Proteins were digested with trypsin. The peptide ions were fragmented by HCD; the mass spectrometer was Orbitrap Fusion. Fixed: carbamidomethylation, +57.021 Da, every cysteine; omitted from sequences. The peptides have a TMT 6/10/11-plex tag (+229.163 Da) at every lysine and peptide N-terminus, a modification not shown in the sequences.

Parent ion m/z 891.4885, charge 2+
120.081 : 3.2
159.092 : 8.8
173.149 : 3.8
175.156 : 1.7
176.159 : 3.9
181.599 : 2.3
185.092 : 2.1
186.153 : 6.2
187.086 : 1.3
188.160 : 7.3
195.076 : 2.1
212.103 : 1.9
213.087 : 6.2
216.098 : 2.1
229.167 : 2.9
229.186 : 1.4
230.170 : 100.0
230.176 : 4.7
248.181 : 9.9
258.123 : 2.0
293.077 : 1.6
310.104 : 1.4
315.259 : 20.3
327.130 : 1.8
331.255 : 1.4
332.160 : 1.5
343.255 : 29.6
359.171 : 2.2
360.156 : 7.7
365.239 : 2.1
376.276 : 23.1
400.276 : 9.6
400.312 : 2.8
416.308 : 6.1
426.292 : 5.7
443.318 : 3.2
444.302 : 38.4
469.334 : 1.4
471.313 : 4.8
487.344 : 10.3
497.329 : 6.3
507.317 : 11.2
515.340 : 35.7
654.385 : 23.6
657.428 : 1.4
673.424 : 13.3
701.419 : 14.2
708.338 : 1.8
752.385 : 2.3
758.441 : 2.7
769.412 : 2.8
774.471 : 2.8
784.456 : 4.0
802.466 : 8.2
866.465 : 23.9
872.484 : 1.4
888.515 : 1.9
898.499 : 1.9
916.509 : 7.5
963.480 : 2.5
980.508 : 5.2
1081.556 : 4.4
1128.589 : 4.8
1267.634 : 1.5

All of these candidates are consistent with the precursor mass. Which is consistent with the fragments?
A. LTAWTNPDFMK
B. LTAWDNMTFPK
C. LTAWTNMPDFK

A = LTAWTNPDFMK.

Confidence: almost certain
Peak annotations: 120.081 imm. F; 159.092 imm. W; 185.092 int. PD-CO; 212.103 int. NP; 213.087 int. PD; 216.098 int. TN; 230.170 whole tag; 258.123 int. AW; 315.259 a1+; 327.130 int. NPD; 343.255 b1+; 359.171 int. TAW; 360.156 int. PDF; 376.276 y1+; 416.308 a2+; 426.292 b2-H2O+; 444.302 b2+; 487.344 a3+; 497.329 b3-H2O+; 507.317 y2+; 515.340 b3+; 654.385 y3+; 673.424 a4+; 701.419 b4+; 752.385 y4-NH3+; 769.412 y4+; 774.471 a5+; 784.456 b5-H2O+; 802.466 b5+; 866.465 y5+; 888.515 a6+; 898.499 b6-H2O+; 916.509 b6+; 963.480 y6-NH3+; 980.508 y6+; 1081.556 y7+; 1128.589 b8+; 1267.634 y8+